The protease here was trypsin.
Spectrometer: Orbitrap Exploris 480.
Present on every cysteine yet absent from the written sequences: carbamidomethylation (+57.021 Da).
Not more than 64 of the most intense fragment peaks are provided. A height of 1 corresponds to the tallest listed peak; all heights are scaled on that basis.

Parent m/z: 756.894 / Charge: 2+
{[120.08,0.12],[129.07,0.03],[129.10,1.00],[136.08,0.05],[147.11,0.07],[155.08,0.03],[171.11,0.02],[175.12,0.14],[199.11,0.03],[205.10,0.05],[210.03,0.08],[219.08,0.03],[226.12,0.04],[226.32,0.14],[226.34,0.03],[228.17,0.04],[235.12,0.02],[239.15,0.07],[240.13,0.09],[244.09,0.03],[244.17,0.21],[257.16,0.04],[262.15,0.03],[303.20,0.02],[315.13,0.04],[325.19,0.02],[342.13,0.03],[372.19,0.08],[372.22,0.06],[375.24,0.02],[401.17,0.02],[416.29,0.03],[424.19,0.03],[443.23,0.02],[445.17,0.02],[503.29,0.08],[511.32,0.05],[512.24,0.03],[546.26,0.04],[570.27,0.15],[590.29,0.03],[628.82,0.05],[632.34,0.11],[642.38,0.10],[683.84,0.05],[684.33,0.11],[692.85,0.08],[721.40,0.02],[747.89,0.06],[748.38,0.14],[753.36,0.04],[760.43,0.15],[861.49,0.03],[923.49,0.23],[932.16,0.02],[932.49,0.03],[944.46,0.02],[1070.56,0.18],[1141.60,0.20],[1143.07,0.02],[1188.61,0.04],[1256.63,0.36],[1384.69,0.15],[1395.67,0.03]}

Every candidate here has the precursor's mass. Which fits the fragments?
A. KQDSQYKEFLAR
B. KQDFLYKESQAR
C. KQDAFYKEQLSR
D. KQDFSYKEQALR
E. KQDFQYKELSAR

Best fit: C

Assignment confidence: 99%
Peak annotations:
175.12,y1
262.15,y2
375.24,y3
503.29,y4
632.34,y5
760.43,y6
923.49,y7
1070.56,y8
1141.60,y9
1256.63,y10
628.82,y10++
1384.69,y11
692.85,y11++
257.16,b2
372.19,b3
443.23,b4
590.29,b5
753.36,b6
683.84,y11-H2O++
684.33,y11-NH3++
239.15,b2-H2O
240.13,b2-NH3
747.89,parent-H2O++
748.38,parent-NH3++
244.09,int(QD)
315.13,int(QDA)
120.08,imm. F
136.08,imm. Y